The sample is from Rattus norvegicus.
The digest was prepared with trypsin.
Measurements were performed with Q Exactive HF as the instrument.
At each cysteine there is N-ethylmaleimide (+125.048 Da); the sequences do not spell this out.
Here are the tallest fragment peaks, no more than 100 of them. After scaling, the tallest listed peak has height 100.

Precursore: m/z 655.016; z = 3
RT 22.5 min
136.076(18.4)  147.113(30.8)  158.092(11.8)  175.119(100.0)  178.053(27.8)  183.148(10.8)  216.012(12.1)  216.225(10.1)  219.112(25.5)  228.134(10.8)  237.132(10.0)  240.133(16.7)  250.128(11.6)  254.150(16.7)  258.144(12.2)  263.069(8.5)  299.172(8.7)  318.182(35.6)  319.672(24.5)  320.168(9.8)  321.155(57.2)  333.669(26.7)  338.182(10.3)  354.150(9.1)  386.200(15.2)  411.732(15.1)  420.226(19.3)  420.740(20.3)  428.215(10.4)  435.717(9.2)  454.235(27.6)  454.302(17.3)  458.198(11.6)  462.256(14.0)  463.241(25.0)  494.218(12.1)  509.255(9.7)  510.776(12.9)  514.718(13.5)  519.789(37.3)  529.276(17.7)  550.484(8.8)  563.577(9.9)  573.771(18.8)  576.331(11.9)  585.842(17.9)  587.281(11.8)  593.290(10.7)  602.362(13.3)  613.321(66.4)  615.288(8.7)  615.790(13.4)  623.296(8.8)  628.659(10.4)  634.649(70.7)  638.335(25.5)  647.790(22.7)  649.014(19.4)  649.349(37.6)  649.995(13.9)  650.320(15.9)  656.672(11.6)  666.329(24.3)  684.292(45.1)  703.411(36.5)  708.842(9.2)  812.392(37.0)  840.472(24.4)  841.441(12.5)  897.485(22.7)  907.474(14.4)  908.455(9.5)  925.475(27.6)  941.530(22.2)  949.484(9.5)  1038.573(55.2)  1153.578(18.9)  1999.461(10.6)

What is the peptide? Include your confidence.
DRDAPEKLPTHTINTVR - 99%

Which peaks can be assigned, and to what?
- y1-NH3+, 158.09
- y1+, 175.12
- y7-H2O++, 411.73
- y7++, 420.74
- b8-H2O++, 454.24
- b4+, 458.20
- y8-H2O++, 462.26
- b8++, 463.24
- y9++, 519.79
- y10++, 576.33
- y5+, 602.36
- precursor-H2O+++, 649.01
- precursor-NH3+++, 649.35
- b6+, 684.29
- y6+, 703.41
- b7+, 812.39
- y7+, 840.47
- a8+, 897.49
- b8-H2O+, 907.47
- b8-NH3+, 908.46
- b8+, 925.48
- y9+, 1038.57

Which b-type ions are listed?
b4, b6, b7 and b8.

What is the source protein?
Mitochondrial Rho GTPase 2 (Rhot2, Q7TSA0), residues 447 to 463.

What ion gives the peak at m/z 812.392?
Peak m/z 812.392 -> b7+: the first 7 residues (DRDAPEK), charge 1+.